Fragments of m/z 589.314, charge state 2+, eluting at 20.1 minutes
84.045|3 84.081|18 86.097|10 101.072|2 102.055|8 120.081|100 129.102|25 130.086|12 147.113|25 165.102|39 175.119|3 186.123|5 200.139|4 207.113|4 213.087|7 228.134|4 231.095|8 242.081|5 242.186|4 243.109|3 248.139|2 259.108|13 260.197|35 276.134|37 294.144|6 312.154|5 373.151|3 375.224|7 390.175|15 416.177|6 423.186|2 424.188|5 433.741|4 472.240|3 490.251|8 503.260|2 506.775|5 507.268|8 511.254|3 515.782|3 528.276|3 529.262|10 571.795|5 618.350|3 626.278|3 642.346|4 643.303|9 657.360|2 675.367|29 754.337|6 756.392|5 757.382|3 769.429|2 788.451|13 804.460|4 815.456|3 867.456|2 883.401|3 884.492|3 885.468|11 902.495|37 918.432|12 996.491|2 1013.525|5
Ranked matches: {"FQNLGKDDLK": "secure"}
Molecular formula: C52H84N14O17
Monoisotopic mass: 1176.6139 Da
Explained intensity: 74%
Backbone bonds with an ion: 9 of 9
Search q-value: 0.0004
Observed mass: 1176.613 Da
Stretches of unproven order: none
Fragment assignments: 120.081 -> imm(F), 902.495 -> y8, 276.134 -> b2, 260.197 -> y2, 675.367 -> y6, 147.113 -> y1, 129.102 -> y1-H2O, 84.081 -> imm(K-NH3), 390.175 -> b3, 259.108 -> b2-NH3, 788.451 -> y7, 918.432 -> b8, 130.086 -> y1-NH3, 885.468 -> y8-NH3, 86.097 -> imm(L/I), 507.268 -> y9-NH3^2, 490.251 -> y4, 375.224 -> y3, 416.177 -> int GKDD, 506.775 -> y9-H2O^2, 186.123 -> int GK, 200.139 -> int NL-CO, 242.186 -> y2-H2O, 228.134 -> int NL, 618.350 -> y5, 373.151 -> b3-NH3, 243.109 -> int QN, 515.782 -> y9^2, 884.492 -> y8-H2O, 472.240 -> y4-H2O, 84.045 -> imm(Q-NH3), 503.260 -> b4, 657.360 -> y6-H2O, 248.139 -> a2, 101.072 -> imm(Q)

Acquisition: The sample originates from Ursus arctos arctos. The sample: material: blood plasma (EDTA); extract: 50K MWCO filter permeate. Proteolysis: trypsin. Which instrument and fragmentation? Q Exactive HF and HCD.